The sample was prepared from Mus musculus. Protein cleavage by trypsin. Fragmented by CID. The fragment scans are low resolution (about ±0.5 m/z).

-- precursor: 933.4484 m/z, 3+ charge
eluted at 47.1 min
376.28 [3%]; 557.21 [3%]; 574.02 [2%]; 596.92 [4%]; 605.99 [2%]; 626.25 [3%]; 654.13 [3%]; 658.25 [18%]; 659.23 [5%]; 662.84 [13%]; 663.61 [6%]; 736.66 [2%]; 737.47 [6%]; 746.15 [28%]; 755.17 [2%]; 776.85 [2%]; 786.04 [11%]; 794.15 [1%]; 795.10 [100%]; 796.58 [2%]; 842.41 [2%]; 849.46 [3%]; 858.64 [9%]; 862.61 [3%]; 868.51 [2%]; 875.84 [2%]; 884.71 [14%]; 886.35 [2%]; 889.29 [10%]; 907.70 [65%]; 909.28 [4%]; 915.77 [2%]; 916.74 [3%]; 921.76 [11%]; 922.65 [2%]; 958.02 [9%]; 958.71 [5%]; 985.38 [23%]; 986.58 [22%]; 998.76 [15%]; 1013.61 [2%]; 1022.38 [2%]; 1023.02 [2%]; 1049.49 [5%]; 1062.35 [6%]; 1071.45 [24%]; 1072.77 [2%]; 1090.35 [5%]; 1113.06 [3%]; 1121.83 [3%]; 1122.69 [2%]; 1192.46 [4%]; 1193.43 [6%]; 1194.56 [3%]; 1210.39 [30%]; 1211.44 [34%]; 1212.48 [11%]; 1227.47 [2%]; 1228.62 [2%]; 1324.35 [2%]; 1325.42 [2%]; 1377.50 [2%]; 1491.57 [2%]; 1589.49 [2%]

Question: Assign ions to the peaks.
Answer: 376.28 (y1+) | 626.25 (y3+) | 662.84 (y11++) | 1491.57 (y12+) | 795.10 (y13++) | 907.70 (y15++) | 958.02 (y16++) | 1071.45 (y18++) | 557.21 (b4+) | 658.25 (b5+) | 985.38 (b8+) | 1210.39 (b10+) | 1193.43 (b10-NH3+) | 746.15 (y12++ or y13-H3PO4++) | 786.04 (b14-H3PO4++ or y13-H2O++) | 858.64 (y14++ or y15-H3PO4++) | 659.23 (b5+ 13C) | 1194.56 (b10-NH3+ 13C)

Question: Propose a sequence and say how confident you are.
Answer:
- [TMT6plex]-GQAATPETPQPS[Phospho]PPSGSGSESYK[TMT6plex], 98%

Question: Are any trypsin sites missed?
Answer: There are none.